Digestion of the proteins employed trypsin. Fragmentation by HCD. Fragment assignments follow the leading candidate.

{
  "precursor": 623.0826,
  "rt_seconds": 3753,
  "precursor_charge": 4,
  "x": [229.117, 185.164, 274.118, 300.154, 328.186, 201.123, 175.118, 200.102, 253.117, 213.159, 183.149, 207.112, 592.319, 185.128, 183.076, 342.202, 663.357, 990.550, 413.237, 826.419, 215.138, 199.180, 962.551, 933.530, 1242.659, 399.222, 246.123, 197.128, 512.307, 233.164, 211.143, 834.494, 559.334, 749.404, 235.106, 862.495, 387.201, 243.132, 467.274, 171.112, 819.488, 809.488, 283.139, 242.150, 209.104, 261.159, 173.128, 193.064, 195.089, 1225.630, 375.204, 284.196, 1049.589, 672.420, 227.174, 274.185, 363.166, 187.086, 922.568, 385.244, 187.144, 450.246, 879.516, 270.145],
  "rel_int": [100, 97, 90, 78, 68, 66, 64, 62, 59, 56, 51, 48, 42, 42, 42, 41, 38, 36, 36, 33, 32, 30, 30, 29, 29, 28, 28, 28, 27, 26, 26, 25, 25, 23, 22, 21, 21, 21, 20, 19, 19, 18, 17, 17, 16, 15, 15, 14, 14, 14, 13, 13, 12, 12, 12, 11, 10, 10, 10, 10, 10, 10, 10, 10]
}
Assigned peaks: y_1 +R 175.12 | y_2 +V 274.19 | y_4 +WV 559.33 | y_5 +I 672.42 | y_6 +F 819.49 | y_7 +N 933.53 | y_7++ 467.27 | b_2 +AQ 200.10 | b_2-NH3 183.08
Sequence: AQLVEIAHGLENSGHNFIWVVR (90%)
Modifications: none; Theoretical neutral mass: 2488.2975 Da; Intensity explained: 14%; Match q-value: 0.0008; Precursor neutral mass: 2488.301 Da